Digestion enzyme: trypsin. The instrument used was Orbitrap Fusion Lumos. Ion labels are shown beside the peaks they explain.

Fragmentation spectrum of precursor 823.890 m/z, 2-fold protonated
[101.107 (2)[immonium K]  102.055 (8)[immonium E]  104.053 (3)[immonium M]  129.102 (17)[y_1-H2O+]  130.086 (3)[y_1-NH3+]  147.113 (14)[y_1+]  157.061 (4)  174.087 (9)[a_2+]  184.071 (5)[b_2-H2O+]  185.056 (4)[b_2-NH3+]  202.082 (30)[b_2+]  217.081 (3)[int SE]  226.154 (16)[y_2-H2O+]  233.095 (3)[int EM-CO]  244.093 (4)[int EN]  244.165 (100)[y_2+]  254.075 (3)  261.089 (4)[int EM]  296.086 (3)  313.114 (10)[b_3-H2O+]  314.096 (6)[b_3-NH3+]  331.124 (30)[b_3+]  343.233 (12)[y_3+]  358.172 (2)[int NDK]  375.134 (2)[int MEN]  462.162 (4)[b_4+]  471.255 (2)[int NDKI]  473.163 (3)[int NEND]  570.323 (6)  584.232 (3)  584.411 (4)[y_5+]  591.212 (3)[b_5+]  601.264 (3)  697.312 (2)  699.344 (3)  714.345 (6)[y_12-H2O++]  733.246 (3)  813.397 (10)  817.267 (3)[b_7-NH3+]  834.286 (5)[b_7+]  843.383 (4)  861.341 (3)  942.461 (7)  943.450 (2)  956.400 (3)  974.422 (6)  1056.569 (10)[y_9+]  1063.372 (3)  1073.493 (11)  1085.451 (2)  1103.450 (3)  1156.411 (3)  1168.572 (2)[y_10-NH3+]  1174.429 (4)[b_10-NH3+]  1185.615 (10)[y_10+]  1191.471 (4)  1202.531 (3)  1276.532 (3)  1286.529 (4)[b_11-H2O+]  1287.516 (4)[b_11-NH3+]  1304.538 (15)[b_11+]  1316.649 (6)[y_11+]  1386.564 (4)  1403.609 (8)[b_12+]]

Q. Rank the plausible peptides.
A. NSEMENENDKIVPK
Confidence in the match: 0.99